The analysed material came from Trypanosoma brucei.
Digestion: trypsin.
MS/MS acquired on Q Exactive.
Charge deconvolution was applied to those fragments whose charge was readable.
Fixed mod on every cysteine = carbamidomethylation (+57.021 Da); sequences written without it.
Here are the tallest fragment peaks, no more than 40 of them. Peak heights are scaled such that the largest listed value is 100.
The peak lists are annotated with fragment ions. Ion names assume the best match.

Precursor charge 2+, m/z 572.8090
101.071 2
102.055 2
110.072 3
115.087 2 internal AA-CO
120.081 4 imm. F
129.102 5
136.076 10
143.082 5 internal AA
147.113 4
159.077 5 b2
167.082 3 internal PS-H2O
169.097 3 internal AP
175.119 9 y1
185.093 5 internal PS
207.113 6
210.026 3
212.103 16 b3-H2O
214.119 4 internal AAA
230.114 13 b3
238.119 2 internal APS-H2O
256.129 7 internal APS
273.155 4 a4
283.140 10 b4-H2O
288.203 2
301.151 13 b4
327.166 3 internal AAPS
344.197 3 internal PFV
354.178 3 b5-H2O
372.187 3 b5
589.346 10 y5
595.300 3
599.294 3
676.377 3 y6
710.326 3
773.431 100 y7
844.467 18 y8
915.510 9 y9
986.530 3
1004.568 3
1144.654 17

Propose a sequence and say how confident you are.
ASAAAPSPFVAR
Posterior probability: 99%